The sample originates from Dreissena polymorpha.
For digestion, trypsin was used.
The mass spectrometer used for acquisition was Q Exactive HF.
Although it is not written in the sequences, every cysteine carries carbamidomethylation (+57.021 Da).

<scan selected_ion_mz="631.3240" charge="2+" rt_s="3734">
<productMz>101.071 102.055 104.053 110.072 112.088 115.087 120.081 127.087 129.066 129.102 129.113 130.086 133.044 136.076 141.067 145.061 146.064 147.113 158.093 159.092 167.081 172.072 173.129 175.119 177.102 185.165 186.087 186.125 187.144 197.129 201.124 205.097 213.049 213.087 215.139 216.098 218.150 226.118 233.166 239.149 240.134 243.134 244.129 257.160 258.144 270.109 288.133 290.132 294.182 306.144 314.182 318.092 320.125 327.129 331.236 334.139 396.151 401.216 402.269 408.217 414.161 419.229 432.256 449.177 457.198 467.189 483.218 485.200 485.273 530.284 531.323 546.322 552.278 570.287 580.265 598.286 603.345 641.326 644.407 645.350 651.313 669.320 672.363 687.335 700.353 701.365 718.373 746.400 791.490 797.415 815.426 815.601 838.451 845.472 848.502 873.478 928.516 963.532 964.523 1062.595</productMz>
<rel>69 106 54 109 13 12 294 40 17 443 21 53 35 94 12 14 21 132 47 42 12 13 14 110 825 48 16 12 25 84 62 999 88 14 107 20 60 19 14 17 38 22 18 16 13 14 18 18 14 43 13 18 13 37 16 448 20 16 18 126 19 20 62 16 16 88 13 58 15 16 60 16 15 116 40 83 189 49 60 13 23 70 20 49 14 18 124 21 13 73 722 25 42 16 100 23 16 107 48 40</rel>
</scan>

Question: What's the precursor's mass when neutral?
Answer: Taking the proton mass 1.00728 off the m/z and then multiplying by 2 gives 1260.633 Da.

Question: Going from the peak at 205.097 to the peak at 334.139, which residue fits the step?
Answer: They sit 129.042 apart, and that matches glutamate (E) (residue mass 129.043).

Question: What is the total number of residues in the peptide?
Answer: The peptide is 13 residues long.

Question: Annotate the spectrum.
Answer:
- 147.11: y1 +K
- 218.15: y2 +A
- 331.24: y3 +L
- 402.27: y4 +A
- 546.32: y6 +GS
- 603.35: y7 +G
- 718.37: y8 +D
- 815.43: y9 +P
- 408.22: y9(2+)
- 928.52: y10 +I
- 205.10: b2 +GF
- 334.14: b3 +E
- 129.10: y1-H2O
- 130.09: y1-NH3
- 201.12: y2-NH3
- 797.42: y9-H2O
- 177.10: a2
- 306.14: a3
- 145.06: internal-GS
- 213.09: internal-PD
- 215.14: internal-EI-CO
- 216.10: internal-GSA
- 243.13: internal-EI
- 270.11: internal-PDG
- 327.13: internal-PDGG
- 414.16: internal-PDGGS
- 485.20: internal-PDGGSA
- 102.06: imm(E)
- 120.08: imm(F)

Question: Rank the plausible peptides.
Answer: GFEIPDGGSALAK
ID confidence: confident, 99%
Other contenders: nothing close
Another precursor seems to contribute: KQDLTDKVDGFLVTGVR, charge 3, m/z 631.01; its peaks: y1 175.12, b2 257.16, y4 432.26, b4 485.27, y5 531.32, y6 644.41, y8 848.50, y9 963.53, y10 1062.60